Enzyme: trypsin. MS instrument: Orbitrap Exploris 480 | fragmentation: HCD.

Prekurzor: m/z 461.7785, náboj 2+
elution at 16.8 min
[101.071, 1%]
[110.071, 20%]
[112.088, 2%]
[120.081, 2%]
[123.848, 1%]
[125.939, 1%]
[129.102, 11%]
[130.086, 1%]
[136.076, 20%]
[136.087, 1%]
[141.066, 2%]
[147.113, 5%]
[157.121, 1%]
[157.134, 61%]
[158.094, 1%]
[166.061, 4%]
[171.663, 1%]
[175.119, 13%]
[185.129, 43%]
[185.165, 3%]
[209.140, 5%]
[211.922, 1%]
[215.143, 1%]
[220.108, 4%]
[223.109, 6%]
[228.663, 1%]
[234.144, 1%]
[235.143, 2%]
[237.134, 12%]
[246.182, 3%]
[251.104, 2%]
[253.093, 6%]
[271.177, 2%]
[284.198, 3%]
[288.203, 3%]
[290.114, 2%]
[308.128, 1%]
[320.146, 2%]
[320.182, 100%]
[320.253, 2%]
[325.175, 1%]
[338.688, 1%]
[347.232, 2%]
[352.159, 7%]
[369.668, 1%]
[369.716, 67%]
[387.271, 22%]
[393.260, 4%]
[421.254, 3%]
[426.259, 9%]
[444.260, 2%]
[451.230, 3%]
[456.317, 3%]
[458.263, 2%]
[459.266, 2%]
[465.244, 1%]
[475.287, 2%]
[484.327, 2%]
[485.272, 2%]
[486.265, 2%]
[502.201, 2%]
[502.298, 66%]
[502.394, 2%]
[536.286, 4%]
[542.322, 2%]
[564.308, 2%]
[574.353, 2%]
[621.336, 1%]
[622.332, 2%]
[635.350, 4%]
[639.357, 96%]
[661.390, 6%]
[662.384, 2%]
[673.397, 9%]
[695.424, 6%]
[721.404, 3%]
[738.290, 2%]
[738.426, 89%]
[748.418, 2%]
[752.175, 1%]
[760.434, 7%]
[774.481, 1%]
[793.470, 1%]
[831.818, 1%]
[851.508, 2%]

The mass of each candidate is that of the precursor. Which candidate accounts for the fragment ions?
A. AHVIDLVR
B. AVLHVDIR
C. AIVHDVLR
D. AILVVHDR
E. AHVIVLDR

AIVHDVLR, labeled C.

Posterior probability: 0.99
Peak labels: y5 2+ at 320.182 | y5 at 639.357 | y6 at 738.426 | y6 2+ at 369.716 | y4 at 502.298 | a2 at 157.134 | b2 at 185.129 | y3 at 387.271 | immonium H at 110.071 | y1 at 175.119 | internal VH at 237.134 | y7 2+ at 426.259 | internal VHD at 352.159 | internal HD at 253.093 | internal VH-CO at 209.140 | a4 at 393.260 | b6 at 635.350 | b5 at 536.286 | b3 at 284.198 | y6-NH3 at 721.404 | y2 at 288.203 | internal VHDV at 451.230 | b4 at 421.254 | y5-NH3 at 622.332 | y4-NH3 at 485.272 | y7 at 851.508 | y2-NH3 at 271.177 | immonium R-NH3 at 112.088 | internal IVHD at 465.244 | y1-NH3 at 158.094